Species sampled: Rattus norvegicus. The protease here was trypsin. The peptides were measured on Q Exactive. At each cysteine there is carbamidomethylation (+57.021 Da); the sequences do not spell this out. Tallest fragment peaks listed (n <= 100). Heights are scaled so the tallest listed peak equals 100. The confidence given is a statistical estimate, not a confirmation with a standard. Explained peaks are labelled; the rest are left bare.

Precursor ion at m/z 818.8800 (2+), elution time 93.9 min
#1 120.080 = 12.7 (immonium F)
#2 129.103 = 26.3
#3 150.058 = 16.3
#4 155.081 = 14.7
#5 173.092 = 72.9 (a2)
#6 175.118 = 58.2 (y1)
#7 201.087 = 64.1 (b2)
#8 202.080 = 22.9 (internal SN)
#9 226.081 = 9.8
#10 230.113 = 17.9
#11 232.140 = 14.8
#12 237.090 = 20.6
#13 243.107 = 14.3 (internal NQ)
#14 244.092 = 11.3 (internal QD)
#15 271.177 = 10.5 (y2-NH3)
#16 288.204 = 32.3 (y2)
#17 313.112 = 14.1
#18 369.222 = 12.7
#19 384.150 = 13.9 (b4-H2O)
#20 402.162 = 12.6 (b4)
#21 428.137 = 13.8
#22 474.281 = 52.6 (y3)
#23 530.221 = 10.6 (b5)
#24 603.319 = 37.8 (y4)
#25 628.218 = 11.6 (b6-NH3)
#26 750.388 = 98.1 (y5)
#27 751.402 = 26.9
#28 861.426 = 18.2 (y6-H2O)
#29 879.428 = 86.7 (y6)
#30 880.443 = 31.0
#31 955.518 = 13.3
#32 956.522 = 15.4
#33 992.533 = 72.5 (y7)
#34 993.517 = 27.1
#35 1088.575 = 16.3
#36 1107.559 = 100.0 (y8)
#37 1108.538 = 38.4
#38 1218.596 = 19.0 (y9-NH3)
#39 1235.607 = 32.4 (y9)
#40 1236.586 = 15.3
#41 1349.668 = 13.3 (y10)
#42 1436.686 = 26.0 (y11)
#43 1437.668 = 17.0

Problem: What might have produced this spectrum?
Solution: AESNQDLEFEWLR
Match probability: 99%
Close rivals: none close

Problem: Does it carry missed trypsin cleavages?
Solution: There are none.

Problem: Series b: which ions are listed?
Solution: b2, b4 and b5.

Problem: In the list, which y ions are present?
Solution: y1, y2, y3, y4, y5, y6, y7, y8, y9, y10 and y11.